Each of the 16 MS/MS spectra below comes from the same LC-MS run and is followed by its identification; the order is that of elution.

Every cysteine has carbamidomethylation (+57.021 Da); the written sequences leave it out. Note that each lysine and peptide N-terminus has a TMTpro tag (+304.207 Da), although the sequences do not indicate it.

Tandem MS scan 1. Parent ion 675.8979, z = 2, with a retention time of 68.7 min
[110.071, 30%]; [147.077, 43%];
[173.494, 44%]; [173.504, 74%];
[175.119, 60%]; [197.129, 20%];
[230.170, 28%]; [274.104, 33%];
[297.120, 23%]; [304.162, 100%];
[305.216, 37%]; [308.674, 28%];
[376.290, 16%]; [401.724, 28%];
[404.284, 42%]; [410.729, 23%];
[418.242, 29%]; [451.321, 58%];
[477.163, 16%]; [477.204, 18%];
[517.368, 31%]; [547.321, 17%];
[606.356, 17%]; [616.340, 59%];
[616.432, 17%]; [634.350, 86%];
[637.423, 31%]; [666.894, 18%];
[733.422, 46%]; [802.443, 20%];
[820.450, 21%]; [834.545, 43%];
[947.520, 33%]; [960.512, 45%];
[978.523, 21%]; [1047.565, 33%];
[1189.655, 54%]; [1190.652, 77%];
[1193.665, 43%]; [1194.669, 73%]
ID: VIVTSESGVR (99%)
Peak labels: 175.119 -> y1, 305.216 -> cleaved tag, 376.290 -> a1, 404.284 -> b1, 418.242 -> y4, 517.368 -> b2, 616.432 -> b3, 666.894 -> precursor-H2O(2+), 947.520 -> y9
Another precursor seems to contribute: GQGSVSASITEGQQNEQ, charge 3, m/z 675.33; its peaks: 147.077 -> y1, 547.321 -> b3, 634.350 -> b4, 733.422 -> b5, 820.450 -> b6, 978.523 -> b8

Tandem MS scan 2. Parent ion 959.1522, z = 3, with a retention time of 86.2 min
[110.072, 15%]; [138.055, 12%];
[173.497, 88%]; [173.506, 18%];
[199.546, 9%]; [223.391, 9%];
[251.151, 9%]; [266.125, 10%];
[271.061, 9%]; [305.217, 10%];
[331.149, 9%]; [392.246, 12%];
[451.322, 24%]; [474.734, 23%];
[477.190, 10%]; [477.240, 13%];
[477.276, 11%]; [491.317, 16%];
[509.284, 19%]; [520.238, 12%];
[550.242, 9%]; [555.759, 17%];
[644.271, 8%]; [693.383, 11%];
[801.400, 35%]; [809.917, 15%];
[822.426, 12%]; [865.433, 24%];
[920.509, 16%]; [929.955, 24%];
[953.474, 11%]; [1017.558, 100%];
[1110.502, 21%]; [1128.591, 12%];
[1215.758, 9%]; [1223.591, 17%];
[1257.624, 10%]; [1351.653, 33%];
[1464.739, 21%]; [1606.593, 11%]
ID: SVSDECGALQIHQEPPNEEK (99%)
Peak labels: 110.072 -> H immonium, 251.151 -> IH internal, 266.125 -> HQ internal, 305.217 -> cleaved tag, 392.246 -> b1, 451.322 -> y1, 491.317 -> b2, 509.284 -> y6(2+), 693.383 -> b4, 801.400 -> b12(2+), 822.426 -> b5, 865.433 -> b13(2+), 920.509 -> y5, 929.955 -> b14(2+), 953.474 -> precursor-NH3(3+), 1017.558 -> y6, 1110.502 -> b8, 1128.591 -> y7-H2O, 1223.591 -> b9, 1257.624 -> y8-NH3, 1351.653 -> b10, 1464.739 -> b11

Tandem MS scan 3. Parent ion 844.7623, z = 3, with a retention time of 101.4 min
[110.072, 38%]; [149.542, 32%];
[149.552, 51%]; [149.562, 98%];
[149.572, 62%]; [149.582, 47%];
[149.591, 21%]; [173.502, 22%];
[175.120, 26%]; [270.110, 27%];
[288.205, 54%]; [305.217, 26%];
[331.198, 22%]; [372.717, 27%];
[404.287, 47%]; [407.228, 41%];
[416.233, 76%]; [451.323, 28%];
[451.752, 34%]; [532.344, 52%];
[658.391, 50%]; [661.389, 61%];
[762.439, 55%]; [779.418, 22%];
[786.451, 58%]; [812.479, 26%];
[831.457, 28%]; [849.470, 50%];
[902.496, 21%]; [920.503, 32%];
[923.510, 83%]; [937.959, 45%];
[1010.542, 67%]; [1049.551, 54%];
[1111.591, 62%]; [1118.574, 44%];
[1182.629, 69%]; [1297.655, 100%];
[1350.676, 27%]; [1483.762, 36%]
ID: VQETSAESVDATSHQLQELR (90%)
Peak labels: 110.072 -> H immonium, 175.120 -> y1, 288.205 -> y2, 305.217 -> cleaved tag, 404.287 -> b1, 532.344 -> b2, 658.391 -> y5, 661.389 -> b3, 762.439 -> b4, 786.451 -> y6, 831.457 -> b5-H2O, 849.470 -> b5, 902.496 -> b6-H2O, 920.503 -> b6, 923.510 -> y7, 937.959 -> b15(2+), 1010.542 -> y8, 1049.551 -> b7, 1111.591 -> y9, 1118.574 -> b8-H2O, 1182.629 -> y10, 1297.655 -> y11, 1350.676 -> b10, 1483.762 -> y13

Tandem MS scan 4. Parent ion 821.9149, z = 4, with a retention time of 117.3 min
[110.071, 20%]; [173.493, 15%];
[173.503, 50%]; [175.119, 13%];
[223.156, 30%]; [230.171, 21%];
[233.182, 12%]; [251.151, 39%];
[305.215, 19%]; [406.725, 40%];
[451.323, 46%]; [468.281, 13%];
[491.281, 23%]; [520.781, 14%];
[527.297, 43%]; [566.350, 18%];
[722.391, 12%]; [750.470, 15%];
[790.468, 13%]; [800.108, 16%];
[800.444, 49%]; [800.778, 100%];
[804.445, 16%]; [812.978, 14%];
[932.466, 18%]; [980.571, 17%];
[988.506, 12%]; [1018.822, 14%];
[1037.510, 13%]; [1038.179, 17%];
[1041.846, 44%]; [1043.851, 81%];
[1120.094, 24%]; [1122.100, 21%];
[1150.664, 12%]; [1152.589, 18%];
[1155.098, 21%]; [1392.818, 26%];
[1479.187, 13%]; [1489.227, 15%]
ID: ADAELCADKEEQFELDREPTPGR (90%)
Peak labels: 175.119 -> y1, 305.215 -> cleaved tag, 406.725 -> y7(2+), 491.281 -> b2, 520.781 -> y9(2+), 527.297 -> y5, 804.445 -> b5, 1037.510 -> b22(3+), 1152.589 -> y17-NH3(2+)

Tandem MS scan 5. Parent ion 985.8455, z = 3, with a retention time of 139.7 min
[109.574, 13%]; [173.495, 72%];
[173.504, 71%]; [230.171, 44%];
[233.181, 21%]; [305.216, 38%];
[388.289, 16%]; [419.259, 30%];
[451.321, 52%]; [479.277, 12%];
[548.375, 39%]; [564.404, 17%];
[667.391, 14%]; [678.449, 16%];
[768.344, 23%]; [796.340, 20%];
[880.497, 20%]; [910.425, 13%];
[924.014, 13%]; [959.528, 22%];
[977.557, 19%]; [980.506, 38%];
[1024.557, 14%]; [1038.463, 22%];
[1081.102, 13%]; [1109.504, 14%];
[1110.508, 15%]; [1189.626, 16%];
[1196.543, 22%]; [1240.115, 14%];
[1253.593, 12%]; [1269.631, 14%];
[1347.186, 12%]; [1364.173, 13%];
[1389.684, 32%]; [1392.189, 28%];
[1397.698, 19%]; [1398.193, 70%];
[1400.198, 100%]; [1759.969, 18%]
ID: NCGCLEASPSLEQLREENLK (90%)
Peak labels: 305.216 -> cleaved tag, 419.259 -> b1, 451.321 -> y1, 564.404 -> y2, 667.391 -> y8(2+), 678.449 -> y3, 768.344 -> a4, 796.340 -> b4, 880.497 -> y12(2+), 924.014 -> y13(2+), 959.528 -> y14(2+), 1038.463 -> b6, 1109.504 -> b7, 1110.508 -> b7 M+1, 1196.543 -> b8, 1759.969 -> y12

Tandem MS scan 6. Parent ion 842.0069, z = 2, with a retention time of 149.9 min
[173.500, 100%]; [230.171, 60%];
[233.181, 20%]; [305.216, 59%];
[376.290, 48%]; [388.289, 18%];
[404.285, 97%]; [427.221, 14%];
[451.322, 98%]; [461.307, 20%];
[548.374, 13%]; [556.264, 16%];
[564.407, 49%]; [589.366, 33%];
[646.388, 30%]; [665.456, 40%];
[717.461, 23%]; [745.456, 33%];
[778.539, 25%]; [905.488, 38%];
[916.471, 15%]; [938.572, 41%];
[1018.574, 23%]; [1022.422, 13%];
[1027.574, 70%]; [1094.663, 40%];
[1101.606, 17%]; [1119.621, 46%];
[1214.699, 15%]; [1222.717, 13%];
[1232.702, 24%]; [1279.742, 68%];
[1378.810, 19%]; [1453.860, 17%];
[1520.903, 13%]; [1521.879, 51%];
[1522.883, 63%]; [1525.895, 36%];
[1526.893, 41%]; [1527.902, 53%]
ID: VGQGVCLTLK (99%)
Peak labels: 305.216 -> cleaved tag, 376.290 -> a1, 404.285 -> b1, 451.322 -> y1, 461.307 -> b2, 564.407 -> y2, 589.366 -> b3, 646.388 -> b4, 665.456 -> y3, 717.461 -> a5, 745.456 -> b5, 778.539 -> y4, 905.488 -> b6, 938.572 -> y5, 1018.574 -> b7, 1094.663 -> y7, 1101.606 -> b8-H2O, 1119.621 -> b8, 1214.699 -> b9-H2O, 1222.717 -> y8, 1232.702 -> b9, 1279.742 -> y9

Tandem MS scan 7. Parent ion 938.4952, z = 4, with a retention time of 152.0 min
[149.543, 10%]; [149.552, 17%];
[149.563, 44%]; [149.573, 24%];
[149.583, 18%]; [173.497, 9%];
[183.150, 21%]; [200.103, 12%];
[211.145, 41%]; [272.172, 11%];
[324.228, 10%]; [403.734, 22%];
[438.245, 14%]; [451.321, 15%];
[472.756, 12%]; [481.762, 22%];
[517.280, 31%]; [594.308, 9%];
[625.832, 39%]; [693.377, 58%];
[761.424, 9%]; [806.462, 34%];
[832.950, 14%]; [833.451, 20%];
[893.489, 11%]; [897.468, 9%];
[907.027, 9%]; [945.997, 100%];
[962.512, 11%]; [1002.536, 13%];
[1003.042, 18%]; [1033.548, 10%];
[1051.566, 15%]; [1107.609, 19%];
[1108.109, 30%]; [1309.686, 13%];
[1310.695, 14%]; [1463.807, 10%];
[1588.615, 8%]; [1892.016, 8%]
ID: DSSVLSSAQAASEPLLPEGSGPSSSQTATKPR (90%)
Peak labels: 272.172 -> y2, 324.228 -> PLL internal, 594.308 -> b3, 693.377 -> b4, 806.462 -> b5, 832.950 -> y14(2+), 833.451 -> y14(2+) M+1, 893.489 -> b6, 897.468 -> y15(2+), 945.997 -> y16(2+), 962.512 -> b7-H2O, 1002.536 -> y17(2+), 1003.042 -> y17(2+) M+1, 1033.548 -> b8-H2O, 1051.566 -> b8, 1107.609 -> y19(2+), 1108.109 -> y19(2+) M+1, 1463.807 -> y11

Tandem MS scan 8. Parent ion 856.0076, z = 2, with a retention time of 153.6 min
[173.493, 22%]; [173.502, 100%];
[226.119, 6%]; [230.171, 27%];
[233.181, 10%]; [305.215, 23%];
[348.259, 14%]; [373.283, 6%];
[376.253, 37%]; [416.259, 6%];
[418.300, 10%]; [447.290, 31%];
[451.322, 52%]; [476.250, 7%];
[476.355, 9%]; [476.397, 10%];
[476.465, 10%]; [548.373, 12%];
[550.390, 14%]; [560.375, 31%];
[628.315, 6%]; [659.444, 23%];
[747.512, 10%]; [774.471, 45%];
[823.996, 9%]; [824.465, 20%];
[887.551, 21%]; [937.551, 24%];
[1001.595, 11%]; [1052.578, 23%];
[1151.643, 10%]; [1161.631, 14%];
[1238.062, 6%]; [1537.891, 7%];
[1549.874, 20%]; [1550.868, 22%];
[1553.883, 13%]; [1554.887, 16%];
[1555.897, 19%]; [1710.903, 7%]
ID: AALVDINCVK (99%)
Peak labels: 305.215 -> cleaved tag, 348.259 -> a1, 376.253 -> b1, 447.290 -> b2, 451.322 -> y1, 550.390 -> y2, 560.375 -> b3, 659.444 -> b4, 774.471 -> b5, 824.465 -> y4, 887.551 -> b6, 937.551 -> y5, 1001.595 -> b7, 1052.578 -> y6, 1151.643 -> y7, 1161.631 -> b8

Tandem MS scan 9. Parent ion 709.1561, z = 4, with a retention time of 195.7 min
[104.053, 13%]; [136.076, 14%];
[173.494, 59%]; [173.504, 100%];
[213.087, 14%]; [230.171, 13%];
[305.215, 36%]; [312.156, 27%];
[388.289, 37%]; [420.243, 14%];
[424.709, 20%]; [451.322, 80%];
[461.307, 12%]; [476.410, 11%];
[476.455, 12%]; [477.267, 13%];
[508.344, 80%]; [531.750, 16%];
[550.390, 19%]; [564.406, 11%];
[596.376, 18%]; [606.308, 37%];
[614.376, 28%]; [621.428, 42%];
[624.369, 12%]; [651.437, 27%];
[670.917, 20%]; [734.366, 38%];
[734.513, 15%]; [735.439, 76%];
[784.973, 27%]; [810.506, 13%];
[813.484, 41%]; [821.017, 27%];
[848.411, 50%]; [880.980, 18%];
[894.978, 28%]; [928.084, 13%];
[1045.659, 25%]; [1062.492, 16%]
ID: AALRPTDVVLEVGPGTGNMTVK (90%)
Peak labels: 104.053 -> M immonium, 305.215 -> cleaved tag, 451.322 -> y1, 550.390 -> y2, 614.376 -> b9(2+), 651.437 -> y3, 670.917 -> b10(2+), 735.439 -> b11(2+), 784.973 -> b12(2+), 813.484 -> b13(2+)

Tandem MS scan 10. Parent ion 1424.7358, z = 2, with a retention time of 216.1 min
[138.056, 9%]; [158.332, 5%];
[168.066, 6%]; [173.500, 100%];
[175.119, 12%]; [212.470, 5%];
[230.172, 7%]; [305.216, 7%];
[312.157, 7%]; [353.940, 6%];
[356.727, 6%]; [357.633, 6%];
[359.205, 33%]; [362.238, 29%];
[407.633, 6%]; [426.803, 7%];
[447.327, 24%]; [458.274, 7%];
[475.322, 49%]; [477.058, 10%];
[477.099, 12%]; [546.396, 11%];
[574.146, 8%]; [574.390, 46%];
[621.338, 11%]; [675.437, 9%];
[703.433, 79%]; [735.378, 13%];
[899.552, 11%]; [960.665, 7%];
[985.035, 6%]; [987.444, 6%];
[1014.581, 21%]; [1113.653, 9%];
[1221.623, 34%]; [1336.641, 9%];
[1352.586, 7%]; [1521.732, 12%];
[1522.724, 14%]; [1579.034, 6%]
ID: GLVEPVDVVDNADGTQTVNYVPSR (99%)
Peak labels: 175.119 -> y1, 305.216 -> cleaved tag, 312.157 -> PVD internal, 359.205 -> y3, 362.238 -> b1, 447.327 -> a2, 458.274 -> y4, 475.322 -> b2, 546.396 -> a3, 574.390 -> b3, 621.338 -> y5, 675.437 -> a4, 703.433 -> b4, 735.378 -> y6, 899.552 -> b6, 1014.581 -> b7, 1113.653 -> b8, 1221.623 -> y11, 1336.641 -> y12, 1521.732 -> y14, 1522.724 -> y14 M+1

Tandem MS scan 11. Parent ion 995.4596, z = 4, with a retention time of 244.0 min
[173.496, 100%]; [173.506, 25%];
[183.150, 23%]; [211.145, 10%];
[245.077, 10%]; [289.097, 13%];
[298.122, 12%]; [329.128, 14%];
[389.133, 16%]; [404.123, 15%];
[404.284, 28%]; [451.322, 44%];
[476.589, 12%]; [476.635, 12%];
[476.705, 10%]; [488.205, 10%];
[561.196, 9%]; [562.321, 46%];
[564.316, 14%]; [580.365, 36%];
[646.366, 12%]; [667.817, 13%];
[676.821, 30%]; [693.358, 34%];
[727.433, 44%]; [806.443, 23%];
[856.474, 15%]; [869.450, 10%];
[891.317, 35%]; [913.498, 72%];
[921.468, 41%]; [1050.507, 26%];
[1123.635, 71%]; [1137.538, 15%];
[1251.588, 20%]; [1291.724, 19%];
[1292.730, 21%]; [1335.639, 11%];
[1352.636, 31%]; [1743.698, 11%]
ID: VCELDESNTPMCVCQDPTSCPAPIGEFEK (99%)
Peak labels: 183.150 -> PI-CO internal, 211.145 -> PI internal, 245.077 -> DE internal, 289.097 -> CQ internal, 329.128 -> CPA internal, 389.133 -> PMC internal, 404.123 -> CQD internal, 404.284 -> b1, 451.322 -> y1, 488.205 -> PMCV internal, 562.321 -> y7(2+), 564.316 -> b2, 580.365 -> y2, 646.366 -> y9(2+), 693.358 -> b3, 727.433 -> y3, 806.443 -> b4, 856.474 -> y4, 913.498 -> y5, 921.468 -> b5, 1050.507 -> b6, 1123.635 -> y7, 1137.538 -> b7, 1251.588 -> b8, 1291.724 -> y9, 1292.730 -> y9 M+1, 1352.636 -> b9

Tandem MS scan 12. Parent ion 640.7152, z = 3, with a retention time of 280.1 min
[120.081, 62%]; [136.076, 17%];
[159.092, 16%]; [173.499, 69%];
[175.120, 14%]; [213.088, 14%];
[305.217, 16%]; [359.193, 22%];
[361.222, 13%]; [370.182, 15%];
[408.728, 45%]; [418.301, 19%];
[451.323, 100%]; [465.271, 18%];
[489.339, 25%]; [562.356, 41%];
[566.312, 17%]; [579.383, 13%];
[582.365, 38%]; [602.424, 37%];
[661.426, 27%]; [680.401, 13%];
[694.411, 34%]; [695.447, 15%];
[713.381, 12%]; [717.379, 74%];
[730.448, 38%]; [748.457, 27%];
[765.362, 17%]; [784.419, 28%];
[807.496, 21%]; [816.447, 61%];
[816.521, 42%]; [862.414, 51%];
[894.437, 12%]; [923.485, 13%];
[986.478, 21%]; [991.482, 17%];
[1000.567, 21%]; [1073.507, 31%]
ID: GPEEVLALIDQK (99%)
Peak labels: 305.217 -> cleaved tag, 451.323 -> y1, 562.356 -> y2-NH3, 579.383 -> y2, 694.411 -> y3, 717.379 -> b4, 807.496 -> y4, 816.447 -> b5, 1000.567 -> b7

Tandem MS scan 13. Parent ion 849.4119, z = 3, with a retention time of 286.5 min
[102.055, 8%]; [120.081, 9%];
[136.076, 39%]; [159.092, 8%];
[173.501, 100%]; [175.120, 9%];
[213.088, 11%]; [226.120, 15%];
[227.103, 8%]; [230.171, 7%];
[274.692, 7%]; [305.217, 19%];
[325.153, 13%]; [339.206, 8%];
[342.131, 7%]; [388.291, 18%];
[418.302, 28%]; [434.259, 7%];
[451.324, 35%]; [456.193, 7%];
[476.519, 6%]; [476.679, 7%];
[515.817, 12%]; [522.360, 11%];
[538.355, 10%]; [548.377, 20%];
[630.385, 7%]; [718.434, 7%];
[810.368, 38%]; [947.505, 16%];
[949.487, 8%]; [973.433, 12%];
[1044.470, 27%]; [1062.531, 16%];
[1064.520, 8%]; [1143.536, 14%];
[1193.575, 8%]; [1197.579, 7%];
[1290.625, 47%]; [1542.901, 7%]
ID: DCTEYAVLPMDGATLAEVMR (90%)
Peak labels: 102.055 -> E immonium, 136.076 -> Y immonium, 175.120 -> y1, 305.217 -> cleaved tag, 810.368 -> b4, 947.505 -> y9, 973.433 -> b5, 1044.470 -> b6, 1062.531 -> y10, 1143.536 -> b7, 1193.575 -> y11, 1290.625 -> y12

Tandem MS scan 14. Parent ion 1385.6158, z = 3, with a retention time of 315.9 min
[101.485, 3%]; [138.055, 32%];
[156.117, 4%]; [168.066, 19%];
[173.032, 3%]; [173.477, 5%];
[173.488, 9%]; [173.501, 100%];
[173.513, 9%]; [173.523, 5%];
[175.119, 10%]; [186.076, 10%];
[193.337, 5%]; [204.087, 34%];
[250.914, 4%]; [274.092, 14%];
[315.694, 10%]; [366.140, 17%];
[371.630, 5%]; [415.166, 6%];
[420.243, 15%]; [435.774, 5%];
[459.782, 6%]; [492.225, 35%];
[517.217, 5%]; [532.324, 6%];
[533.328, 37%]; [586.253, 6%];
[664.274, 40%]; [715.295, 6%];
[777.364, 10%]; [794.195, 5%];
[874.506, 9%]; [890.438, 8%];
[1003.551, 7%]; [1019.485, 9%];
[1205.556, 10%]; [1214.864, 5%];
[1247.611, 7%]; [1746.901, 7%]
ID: DLPPFEDESEGLLGTEGPMEEEEDGEELIGDGMER (90%)
Peak labels: 175.119 -> y1, 415.166 -> EGPM internal, 420.243 -> b1, 492.225 -> y4, 533.328 -> b2, 586.253 -> PPFED internal, 664.274 -> y6, 715.295 -> PPFEDE internal, 777.364 -> y7, 874.506 -> b5, 890.438 -> y8, 1003.551 -> b6, 1019.485 -> y9, 1205.556 -> y11, 1247.611 -> b8, 1746.901 -> b13

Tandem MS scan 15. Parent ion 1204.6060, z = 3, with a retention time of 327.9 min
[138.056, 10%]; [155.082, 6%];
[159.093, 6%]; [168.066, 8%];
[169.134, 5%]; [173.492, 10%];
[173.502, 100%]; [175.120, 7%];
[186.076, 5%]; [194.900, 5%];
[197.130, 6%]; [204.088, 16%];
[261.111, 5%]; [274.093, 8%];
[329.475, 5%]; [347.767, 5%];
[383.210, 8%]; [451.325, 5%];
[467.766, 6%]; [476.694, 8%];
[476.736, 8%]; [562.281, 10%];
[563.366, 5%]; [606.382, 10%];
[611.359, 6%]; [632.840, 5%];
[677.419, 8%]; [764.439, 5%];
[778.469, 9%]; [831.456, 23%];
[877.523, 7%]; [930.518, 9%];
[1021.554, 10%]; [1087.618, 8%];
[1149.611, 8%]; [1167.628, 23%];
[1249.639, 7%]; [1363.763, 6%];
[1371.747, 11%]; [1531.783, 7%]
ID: STLATSSSQPVWLTAMDCPTSGVVGLVNCLR (90%)
Peak labels: 159.093 -> W immonium, 175.120 -> y1, 383.210 -> PVW internal, 562.281 -> y4, 606.382 -> b3, 677.419 -> b4, 778.469 -> b5, 831.456 -> y7, 930.518 -> y8, 1021.554 -> b8-H2O, 1149.611 -> b9-H2O, 1167.628 -> b9, 1371.747 -> y13, 1531.783 -> y14

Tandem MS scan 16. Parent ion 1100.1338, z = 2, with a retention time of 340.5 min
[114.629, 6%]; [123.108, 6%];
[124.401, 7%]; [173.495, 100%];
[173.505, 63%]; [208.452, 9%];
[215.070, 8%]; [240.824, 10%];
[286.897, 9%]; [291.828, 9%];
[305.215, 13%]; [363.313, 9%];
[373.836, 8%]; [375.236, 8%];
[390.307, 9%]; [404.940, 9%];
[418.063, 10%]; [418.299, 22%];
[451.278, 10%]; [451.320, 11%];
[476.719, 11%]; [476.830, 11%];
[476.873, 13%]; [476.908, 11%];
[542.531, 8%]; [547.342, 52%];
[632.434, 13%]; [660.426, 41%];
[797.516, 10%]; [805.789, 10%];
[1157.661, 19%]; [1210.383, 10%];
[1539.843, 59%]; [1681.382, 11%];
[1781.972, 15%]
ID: IEIPGLDVSALLPSDLSR (90%)
Peak labels: 305.215 -> cleaved tag, 375.236 -> y3, 390.307 -> a1, 418.299 -> b1, 547.342 -> b2, 632.434 -> a3, 660.426 -> b3, 1157.661 -> y11, 1539.843 -> y15, 1781.972 -> y17

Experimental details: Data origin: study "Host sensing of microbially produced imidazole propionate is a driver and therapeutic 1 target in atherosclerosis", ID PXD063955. Sample species: Mus musculus. enzyme=trypsin. The measurements used Orbitrap Fusion as the mass spectrometer and HCD for fragmentation.